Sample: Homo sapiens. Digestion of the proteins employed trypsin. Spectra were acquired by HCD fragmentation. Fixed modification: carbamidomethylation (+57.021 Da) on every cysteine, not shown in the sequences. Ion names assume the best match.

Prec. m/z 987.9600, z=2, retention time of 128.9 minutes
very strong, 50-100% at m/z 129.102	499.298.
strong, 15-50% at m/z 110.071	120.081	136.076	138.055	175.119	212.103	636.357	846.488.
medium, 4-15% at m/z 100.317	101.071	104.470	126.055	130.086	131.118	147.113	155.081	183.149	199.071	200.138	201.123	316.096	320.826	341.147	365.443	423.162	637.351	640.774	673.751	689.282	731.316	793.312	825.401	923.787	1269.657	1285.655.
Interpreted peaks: {"y1 +R": 175.119, "y4 +PNL": 499.298, "y5 +H": 636.357, "y7 +PI": 846.488, "a1": 101.071, "int. ENP": 341.147, "imm(H)": 110.071}
Rank 1: QWMENPN(deam)NNPIHPNLR, probability 0.25; alternatively QWMENPNN(deam)NPIHPNLR, probability 0.15; alternatively QWMENPNNN(deam)PIHPNLR, probability 0.15; alternatively Q(deam)WMENPNNNPIHPNLR, probability 0.15; alternatively other, probability 0.30
The fragments leave the site open.
Precursor neutral mass: 1973.905 Da